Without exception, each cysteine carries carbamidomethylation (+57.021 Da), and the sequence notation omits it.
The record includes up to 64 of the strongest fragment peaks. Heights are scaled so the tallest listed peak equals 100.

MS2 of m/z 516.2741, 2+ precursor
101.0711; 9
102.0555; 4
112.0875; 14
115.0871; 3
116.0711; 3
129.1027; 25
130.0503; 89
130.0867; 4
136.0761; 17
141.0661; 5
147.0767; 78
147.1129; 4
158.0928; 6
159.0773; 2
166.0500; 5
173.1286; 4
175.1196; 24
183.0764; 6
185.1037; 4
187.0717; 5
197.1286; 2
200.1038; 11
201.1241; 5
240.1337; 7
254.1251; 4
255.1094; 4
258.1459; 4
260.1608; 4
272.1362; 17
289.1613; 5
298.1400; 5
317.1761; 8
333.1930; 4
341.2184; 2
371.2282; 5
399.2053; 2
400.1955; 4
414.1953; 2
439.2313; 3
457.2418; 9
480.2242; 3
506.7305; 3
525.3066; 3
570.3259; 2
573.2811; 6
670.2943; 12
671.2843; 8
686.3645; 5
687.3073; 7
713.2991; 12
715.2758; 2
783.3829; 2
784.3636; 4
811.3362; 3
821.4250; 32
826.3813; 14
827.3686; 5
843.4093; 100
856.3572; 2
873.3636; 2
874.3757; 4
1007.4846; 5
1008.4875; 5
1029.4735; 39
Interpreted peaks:
147.0767	y1
260.1608	y2
200.1038	b2
457.2418	b4
570.3259	b5
130.0503	y1-NH3
183.0764	b2-NH3
439.2313	b4-H2O
371.2282	internal KEI
101.0711	Q immonium
102.0555	E immonium
Interpretation: AQKEIDSLQ
Reliability: confident, 99%
Modifications: none; Elemental formula: C43H74N12O17; Backbone bonds with an ion: 5 of 8

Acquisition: Peptides were produced with trypsin as the protease. The instrument in this experiment was Q Exactive.